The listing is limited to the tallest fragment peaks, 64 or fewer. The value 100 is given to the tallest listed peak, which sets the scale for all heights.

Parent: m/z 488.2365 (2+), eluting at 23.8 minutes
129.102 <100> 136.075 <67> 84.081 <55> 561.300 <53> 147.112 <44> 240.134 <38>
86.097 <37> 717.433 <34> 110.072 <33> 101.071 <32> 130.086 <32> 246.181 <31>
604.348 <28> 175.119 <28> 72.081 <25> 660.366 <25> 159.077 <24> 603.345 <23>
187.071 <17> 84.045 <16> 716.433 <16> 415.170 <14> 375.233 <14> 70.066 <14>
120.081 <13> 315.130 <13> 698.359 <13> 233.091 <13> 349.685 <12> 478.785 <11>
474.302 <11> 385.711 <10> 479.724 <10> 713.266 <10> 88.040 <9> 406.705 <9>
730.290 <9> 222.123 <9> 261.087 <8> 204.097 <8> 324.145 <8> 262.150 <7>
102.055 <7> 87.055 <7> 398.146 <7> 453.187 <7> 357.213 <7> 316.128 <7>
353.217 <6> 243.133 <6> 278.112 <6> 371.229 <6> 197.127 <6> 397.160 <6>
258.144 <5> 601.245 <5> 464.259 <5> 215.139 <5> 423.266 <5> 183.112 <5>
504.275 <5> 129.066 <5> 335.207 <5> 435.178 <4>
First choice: YNHWEVK [0.99]
Precursor error: -2.6 ppm; Intensity explained: 54%; Bonds covered: 6 of 6; Protein's organism: Toxoplasma gondii
Peak assignments:
y1-H2O 129.102
Imm-Y 136.075
Imm-K-NH3 84.081
y4 561.300
y1 147.112
Imm-H 110.072
y1-NH3 130.086
y2 246.181
Imm-V 72.081
Imm-E-H2O 84.045
b3 415.170
y5 698.359
y5 2+ 349.685
p-NH3 2+ 479.724
b5-NH3 713.266
y6 2+ 406.705
b5 730.290
b2-NH3 261.087
Imm-E 102.055
Imm-N 87.055
b3-NH3 398.146
int. HWE 453.187
y3-H2O 357.213
b2 278.112
b3-H2O 397.160
b4 601.245
int. HWE-H2O 435.178

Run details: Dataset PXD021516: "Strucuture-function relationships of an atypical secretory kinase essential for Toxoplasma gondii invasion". The sample was sourced from Toxoplasma gondii GT1. Digest: trypsin. MS instrument: Q Exactive Plus.